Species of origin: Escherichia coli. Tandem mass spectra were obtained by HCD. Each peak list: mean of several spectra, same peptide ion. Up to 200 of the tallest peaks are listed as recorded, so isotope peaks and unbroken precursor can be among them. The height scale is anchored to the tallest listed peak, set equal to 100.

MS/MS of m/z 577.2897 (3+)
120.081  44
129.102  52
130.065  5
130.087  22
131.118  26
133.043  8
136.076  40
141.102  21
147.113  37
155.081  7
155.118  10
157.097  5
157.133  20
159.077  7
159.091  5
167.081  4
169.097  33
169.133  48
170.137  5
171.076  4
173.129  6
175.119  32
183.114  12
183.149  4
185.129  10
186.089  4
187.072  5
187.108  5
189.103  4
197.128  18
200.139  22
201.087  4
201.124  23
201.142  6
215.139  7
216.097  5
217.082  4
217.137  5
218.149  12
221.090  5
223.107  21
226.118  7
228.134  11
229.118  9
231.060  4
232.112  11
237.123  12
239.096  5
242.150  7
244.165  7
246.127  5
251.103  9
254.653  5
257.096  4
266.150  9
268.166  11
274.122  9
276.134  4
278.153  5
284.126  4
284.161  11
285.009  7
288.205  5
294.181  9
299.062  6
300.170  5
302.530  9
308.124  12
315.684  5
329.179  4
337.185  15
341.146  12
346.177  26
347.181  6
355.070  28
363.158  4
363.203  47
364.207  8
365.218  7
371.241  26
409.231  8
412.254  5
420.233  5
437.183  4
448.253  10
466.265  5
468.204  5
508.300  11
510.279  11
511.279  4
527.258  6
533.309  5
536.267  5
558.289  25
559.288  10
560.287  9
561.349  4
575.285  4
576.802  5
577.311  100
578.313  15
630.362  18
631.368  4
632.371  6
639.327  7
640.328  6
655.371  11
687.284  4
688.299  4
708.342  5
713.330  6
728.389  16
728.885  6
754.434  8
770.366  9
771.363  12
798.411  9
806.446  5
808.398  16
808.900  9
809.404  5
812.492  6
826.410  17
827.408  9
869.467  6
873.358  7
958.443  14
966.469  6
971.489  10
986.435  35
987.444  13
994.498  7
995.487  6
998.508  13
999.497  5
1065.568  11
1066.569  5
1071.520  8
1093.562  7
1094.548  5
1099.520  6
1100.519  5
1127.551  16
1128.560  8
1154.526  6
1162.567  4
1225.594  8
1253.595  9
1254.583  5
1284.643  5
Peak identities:
a2 169.133
Imm-F 120.081
Imm-Y 136.076
y1 175.119
y3 371.241
b2 197.128
y9 1127.551
y14-NH3^2 808.398
y8 998.508
int(SYG) 308.124
b3 284.161
y4 508.300
y5 655.371
b3-H2O 266.150
y14-NH3^2 M+1 808.900
y9 M+1 1128.560
y6 754.434
y7 869.467
a2 M+1 170.137
y4^2 254.653
y14-NH3^2 M+2 809.404
y8 M+1 999.497
Possible peptides: {"PVSYGVEEDVFHPVR": "99%"}
Modifications: none; Bond coverage: 10 of 14; From protein: Glutathione hydrolase proenzyme (ggt, P18956); Protein's organism: Escherichia coli; Order not fixed by the main ion series: P1-V2, Y4-V6, P13-V14